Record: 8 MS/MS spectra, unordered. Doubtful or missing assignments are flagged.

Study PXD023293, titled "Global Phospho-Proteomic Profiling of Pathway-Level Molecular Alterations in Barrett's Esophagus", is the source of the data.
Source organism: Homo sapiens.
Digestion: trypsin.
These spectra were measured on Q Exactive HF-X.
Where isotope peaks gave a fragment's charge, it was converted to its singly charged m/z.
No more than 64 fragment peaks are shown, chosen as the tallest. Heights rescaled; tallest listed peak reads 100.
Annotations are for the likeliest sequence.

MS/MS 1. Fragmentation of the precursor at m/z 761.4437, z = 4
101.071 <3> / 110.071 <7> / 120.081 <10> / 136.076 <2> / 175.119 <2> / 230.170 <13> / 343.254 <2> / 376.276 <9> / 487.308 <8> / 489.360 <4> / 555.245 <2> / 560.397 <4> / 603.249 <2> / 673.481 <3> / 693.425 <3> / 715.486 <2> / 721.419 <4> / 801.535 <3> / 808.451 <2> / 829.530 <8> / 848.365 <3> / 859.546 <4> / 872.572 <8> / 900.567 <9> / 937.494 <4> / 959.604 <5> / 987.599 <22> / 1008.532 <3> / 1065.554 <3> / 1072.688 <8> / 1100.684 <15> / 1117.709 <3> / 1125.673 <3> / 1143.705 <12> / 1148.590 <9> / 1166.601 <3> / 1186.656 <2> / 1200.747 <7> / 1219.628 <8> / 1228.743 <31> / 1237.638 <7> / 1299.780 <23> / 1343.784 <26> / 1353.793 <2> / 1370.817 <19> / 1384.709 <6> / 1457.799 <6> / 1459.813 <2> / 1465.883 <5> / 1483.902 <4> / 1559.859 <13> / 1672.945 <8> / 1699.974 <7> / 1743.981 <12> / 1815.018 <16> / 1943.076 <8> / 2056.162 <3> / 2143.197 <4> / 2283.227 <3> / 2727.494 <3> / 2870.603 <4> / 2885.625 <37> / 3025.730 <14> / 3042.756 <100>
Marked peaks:
y1 +K[TMT6plex] 376.276
y2 +L 489.360
y3 +A 560.397
y4 +L 673.481
y6 +GE 859.546
y8 +QR 1143.705
y10 +AE 1343.784
y12 +TD 1559.859
y13 +I 1672.945
y14 +A 1743.981
y15 +A 1815.018
y16 +Q 1943.076
y17 +L 2056.162
y18 +S 2143.197
b2 +[TMT6plex]-K[TMT6plex]Q 715.486
b3 +N 829.530
b4 +A 900.567
b5 +S 987.599
b6 +L 1100.684
b7 +Q 1228.743
b8 +A 1299.780
b9 +A 1370.817
b10 +I 1483.902
b12 +TD 1699.974
b9-NH3 1353.793
b10-H2O 1465.883
a3 801.535
a4 872.572
a5 959.604
a6 1072.688
a7 1200.747
precursor 3042.756
Q immonium 101.071
tag ion 230.170
Assignment: [TMT6plex]-K[TMT6plex]QNASLQAAITDAEQRGELALK[TMT6plex]
Probability correct: 99%
Theoretical neutral mass: 3041.7442 Da | Taxon: Homo sapiens | Order not shown by the fragments: K1-Q2, T11-D12, A13-E14, Q15-R16, G17-E18

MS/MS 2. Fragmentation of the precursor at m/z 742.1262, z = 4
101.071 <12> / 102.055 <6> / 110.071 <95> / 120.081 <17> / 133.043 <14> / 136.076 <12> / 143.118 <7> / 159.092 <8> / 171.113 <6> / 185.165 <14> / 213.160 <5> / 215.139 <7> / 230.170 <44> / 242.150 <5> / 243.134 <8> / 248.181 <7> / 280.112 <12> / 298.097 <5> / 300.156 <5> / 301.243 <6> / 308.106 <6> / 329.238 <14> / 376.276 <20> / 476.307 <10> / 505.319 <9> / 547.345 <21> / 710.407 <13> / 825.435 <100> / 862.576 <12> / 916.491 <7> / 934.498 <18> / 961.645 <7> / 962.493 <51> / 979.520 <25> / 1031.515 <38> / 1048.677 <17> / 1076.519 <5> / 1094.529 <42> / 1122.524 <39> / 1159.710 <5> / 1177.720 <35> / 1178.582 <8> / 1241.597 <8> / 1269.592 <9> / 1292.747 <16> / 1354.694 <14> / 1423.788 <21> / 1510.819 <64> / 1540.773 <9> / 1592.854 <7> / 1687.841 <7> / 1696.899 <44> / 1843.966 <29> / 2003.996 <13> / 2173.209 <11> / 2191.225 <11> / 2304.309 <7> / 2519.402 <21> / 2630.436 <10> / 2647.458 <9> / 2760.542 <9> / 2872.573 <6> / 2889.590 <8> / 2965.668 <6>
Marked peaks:
y1 +K[TMT6plex] 376.276
y2 +E 505.319
y3 +K[TMT6plex] 862.576
y4 +V 961.645
y5 +S 1048.677
y6 +E 1177.720
y7 +D 1292.747
y8 +M 1423.788
y9 +S 1510.819
y10 +W 1696.899
y11 +F 1843.966
y12 +C[Carbamidomethyl] 2003.996
b1 +[TMT6plex]-V 329.238
b2 +F 476.307
b3 +A 547.345
b4 +Y 710.407
b5 +D 825.435
b6 +H 962.493
b7 +C[Carbamidomethyl] 1122.524
b8 +F 1269.592
y6-H2O 1159.710
a1 301.243
a6 934.498
a7 1094.529
a8 1241.597
int. C[Carbamidomethyl]F-CO 280.112
int. HC[Carbamidomethyl] 298.097
int. C[Carbamidomethyl]F 308.106
E immonium 102.055
H immonium 110.071
F immonium 120.081
C(cam) immonium 133.043
Y immonium 136.076
W immonium 159.092
tag ion 230.170
Assignment: [TMT6plex]-VFAYDHC[Carbamidomethyl]FWSMDESVK[TMT6plex]EK[TMT6plex]
Probability correct: 99%
Theoretical neutral mass: 2964.4759 Da | Taxon: Homo sapiens | Order not shown by the fragments: none

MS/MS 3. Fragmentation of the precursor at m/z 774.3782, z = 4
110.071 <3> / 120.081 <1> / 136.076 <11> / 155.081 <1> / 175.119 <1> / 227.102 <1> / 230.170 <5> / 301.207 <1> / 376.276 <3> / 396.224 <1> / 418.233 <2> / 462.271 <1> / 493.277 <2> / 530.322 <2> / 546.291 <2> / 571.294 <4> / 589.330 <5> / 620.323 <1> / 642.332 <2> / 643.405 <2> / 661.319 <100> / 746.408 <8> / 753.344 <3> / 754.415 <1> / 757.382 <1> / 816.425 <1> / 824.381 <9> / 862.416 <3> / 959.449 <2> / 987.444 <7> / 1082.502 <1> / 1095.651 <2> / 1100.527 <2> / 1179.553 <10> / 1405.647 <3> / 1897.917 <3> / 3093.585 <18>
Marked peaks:
y1 +R 175.119
y5 571.294
y6 +A 642.332
y8 +GY 862.416
y10 +GY 1082.502
y11 +P 1179.553
y13 +PE 1405.647
y18 1897.917
b5 753.344
b6 +A 824.381
b7 +Y 987.444
b8 +I 1100.527
a7 959.449
int. PGLQ 396.224
int. PPPGL 462.271
int. PPGLQ 493.277
Y immonium 136.076
tag ion 230.170
Assignment: [TMT6plex]-GGMDYAYIPPPGLQPEPGYGYAPNQGR
Probability correct: 90%
Theoretical neutral mass: 3093.4857 Da | Taxon: Homo sapiens | Order not shown by the fragments: G1-Y5, P10-Q14, P15-E16, G18-Y19, G20-Y21, P23-G26

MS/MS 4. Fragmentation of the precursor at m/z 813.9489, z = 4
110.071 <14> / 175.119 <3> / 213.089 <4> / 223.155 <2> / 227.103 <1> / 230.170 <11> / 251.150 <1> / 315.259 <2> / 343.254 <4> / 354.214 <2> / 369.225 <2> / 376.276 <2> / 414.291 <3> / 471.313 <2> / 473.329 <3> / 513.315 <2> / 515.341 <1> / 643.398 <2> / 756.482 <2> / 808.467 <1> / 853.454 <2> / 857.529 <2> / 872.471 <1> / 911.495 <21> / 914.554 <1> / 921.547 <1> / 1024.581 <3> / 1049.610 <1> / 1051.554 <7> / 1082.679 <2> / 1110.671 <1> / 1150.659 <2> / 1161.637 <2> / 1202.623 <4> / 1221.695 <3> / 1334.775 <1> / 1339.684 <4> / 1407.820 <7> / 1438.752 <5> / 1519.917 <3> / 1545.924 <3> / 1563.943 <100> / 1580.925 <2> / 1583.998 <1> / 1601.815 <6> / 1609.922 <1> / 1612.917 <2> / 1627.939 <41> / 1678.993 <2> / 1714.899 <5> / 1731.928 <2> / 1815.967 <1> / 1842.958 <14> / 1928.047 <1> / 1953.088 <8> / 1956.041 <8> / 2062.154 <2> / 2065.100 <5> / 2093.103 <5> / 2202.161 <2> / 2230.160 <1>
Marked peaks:
y1 +R 175.119
y4 +LPQ 513.315
y7 +PQD 853.454
y9 +PT 1051.554
b2 +[TMT6plex]-QL 471.313
b12 1678.993
b9-H2O 1334.775
H immonium 110.071
tag ion 230.170
Assignment: [TMT6plex]-QLPSAGPDK[TMT6plex]NLVTGDHIPTPQDLPQR
Probability correct: 60%

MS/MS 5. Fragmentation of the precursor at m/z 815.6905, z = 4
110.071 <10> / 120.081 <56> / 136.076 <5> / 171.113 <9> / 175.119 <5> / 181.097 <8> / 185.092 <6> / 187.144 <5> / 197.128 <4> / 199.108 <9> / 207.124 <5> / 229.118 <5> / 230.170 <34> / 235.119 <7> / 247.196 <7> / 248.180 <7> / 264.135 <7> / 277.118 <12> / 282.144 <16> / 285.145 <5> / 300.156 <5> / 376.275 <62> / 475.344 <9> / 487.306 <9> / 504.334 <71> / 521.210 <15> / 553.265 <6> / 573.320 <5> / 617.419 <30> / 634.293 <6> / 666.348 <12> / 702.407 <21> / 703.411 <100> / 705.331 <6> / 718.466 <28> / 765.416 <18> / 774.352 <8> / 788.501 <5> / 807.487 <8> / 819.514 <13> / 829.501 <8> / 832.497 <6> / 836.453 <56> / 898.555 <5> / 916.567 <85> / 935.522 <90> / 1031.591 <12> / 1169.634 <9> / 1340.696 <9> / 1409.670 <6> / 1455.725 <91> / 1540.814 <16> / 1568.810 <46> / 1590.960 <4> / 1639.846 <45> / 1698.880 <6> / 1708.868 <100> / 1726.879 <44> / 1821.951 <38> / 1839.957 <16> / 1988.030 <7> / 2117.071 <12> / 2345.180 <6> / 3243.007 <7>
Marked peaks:
y1 +K[TMT6plex] 376.275
y2 +Q 504.334
y3 +L 617.419
y4 +T 718.466
y5 +T 819.514
y6 +P 916.567
y7 +D 1031.591
b2 +[TMT6plex]-YC[Carbamidomethyl] 553.265
b3 +L 666.348
b4 +V 765.416
b5 +A 836.453
b6 +V 935.522
b8 +PH 1169.634
b10 +GN 1340.696
b11 +D 1455.725
b12 +I 1568.810
b13 +A 1639.846
b14 +S 1726.879
b15 +L 1839.957
y2-NH3 487.306
y6-H2O 898.555
b14-H2O 1708.868
b15-H2O 1821.951
a12 1540.814
a14 1698.880
int. VA 171.113
int. PT-H2O 181.097
int. VP 197.128
int. PT 199.108
int. PH-CO 207.124
int. DI 229.118
int. PH 235.119
int. FE 277.118
int. DIA 300.156
int. PHGND 521.210
int. PHGNDI 634.293
H immonium 110.071
F immonium 120.081
Y immonium 136.076
tag ion 230.170
Assignment: [TMT6plex]-YC[Carbamidomethyl]LVAVPHGNDIASLFELDPTTLQK[TMT6plex]
Probability correct: 99%
Theoretical neutral mass: 3258.7364 Da | Taxon: Homo sapiens | Order not shown by the fragments: Y1-C2, P7-H8, G9-N10, F16-L18

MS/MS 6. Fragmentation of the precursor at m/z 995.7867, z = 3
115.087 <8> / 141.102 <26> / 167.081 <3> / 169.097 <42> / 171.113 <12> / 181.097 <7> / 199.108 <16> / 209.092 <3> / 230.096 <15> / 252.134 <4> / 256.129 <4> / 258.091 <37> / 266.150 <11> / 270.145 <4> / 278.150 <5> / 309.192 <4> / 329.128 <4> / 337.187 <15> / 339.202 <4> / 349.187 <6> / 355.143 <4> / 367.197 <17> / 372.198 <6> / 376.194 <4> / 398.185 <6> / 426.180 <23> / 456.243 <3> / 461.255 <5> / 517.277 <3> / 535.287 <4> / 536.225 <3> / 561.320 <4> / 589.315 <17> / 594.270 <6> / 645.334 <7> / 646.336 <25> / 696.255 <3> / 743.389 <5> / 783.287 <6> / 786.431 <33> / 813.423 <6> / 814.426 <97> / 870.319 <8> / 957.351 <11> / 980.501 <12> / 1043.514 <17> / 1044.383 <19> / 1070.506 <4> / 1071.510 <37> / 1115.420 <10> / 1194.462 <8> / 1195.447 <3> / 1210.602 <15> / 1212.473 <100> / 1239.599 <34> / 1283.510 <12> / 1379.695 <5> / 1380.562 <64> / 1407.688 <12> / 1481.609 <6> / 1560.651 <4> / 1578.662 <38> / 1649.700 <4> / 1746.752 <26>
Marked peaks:
y4 376.194
y5 +C[Carbamidomethyl] 536.225
y6 +C[Carbamidomethyl] 696.255
y7 +S 783.287
y8 +S 870.319
y9 +S 957.351
y10 +S 1044.383
y11 +A 1115.420
y12 +P 1212.473
y13 +A 1283.510
y14 +P 1380.562
y15 +T 1481.609
y16 +P 1578.662
y17 +A 1649.700
y18 +P 1746.752
b3 +[TMT6plex]-GSS 461.255
b4 +Q 589.315
b5 +G 646.336
b6 +P 743.389
b7 +A 814.426
b9 +PC[Carbamidomethyl] 1071.510
b11 +PA 1239.599
b13 +PA 1407.688
y12-H2O 1194.462
y12-NH3 1195.447
y16-H2O 1560.651
a4 561.320
a7 786.431
a9 1043.514
a13 1379.695
int. PA-CO 141.102
int. PA 169.097
int. PT-CO 171.113
int. PT-H2O 181.097
int. PT 199.108
int. PC[Carbamidomethyl]-CO 230.096
int. APT-H2O 252.134
int. PAS 256.129
int. PC[Carbamidomethyl] 258.091
int. PAP 266.150
int. APT 270.145
int. APC[Carbamidomethyl] 329.128
int. PAPA 337.187
int. PC[Carbamidomethyl]P 355.143
int. PAPT 367.197
int. PAPC[Carbamidomethyl] 426.180
int. PAPAPT 535.287
int. PAPC[Carbamidomethyl]PA 594.270
Assignment: [TMT6plex]-GSSQGPAPC[Carbamidomethyl]PAPAPTPAPASSSSC[Carbamidomethyl]C[Carbamidomethyl]GSGR
Probability correct: 99%
Theoretical neutral mass: 2984.3378 Da | Taxon: Homo sapiens | Order not shown by the fragments: G1-S3, P8-C9, P10-A11, G26-R29

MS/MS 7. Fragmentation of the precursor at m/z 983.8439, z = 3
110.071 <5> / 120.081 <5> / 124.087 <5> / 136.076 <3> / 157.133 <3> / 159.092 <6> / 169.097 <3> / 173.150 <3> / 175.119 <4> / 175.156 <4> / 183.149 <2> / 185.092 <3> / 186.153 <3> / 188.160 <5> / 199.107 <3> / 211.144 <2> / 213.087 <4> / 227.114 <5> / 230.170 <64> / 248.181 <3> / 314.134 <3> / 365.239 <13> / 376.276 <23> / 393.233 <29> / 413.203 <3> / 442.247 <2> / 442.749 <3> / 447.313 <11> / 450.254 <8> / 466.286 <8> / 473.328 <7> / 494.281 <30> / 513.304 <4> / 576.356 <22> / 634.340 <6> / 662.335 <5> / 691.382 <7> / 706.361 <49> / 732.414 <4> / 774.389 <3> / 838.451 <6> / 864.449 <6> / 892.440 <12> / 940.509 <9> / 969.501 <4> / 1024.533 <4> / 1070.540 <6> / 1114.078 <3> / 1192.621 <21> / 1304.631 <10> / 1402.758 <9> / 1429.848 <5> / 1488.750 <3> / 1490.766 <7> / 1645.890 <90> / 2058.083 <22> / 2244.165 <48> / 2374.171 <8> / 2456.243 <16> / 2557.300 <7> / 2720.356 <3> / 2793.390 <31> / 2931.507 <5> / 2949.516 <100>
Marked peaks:
y1 +K[TMT6plex] 376.276
y2 +A 447.313
y3 +E 576.356
y4 +D 691.382
y5 +F 838.451
y6 +W 1024.533
y8 +PA 1192.621
y10 +PL 1402.758
y12 +SR 1645.890
y16 2058.083
y17 +W 2244.165
y19 +PD 2456.243
y20 +T 2557.300
b1 +[TMT6plex]-Y 393.233
b2 +T 494.281
b4 +PD 706.361
b5 +W 892.440
b9 1304.631
b11++ +SR 774.389
b18 2374.171
y17-NH3++ 1114.078
a1 365.239
a2 466.286
a5 864.449
precursor 2949.516
int. PA 169.097
int. PL-CO 183.149
int. PS 185.092
int. TP 199.107
int. PL 211.144
int. PD 213.087
int. TPD 314.134
int. PSLD 413.203
F immonium 120.081
Y immonium 136.076
W immonium 159.092
tag ion 230.170
Assignment: [TMT6plex]-YTPDWPSLDSRPLPAWFDEAK[TMT6plex]
Probability correct: 99%
Theoretical neutral mass: 2948.5114 Da | Taxon: Homo sapiens | Order not shown by the fragments: P3-D4, P6-D9, S10-R11, P12-L13, P14-A15

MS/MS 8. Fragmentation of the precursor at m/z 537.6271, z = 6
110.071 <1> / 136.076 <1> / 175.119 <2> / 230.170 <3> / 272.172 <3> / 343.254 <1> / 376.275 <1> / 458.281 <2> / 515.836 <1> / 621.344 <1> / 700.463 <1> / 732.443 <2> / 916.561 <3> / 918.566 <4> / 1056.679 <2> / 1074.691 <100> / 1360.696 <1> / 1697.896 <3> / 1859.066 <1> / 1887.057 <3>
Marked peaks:
y1 +K[TMT6plex] 376.275
y5+++ 272.172
b13 1887.057
a13 1859.066
H immonium 110.071
tag ion 230.170
Assignment: [TMT6plex]-K[TMT6plex]LLEGEESRLESGMQNM[Oxidation]SIHTK[TMT6plex]
Probability correct: 35%
Runners-up: [TMT6plex]-K[TMT6plex]LLEGEESRLESGM[Oxidation]QNMSIHTK[TMT6plex], probability 25%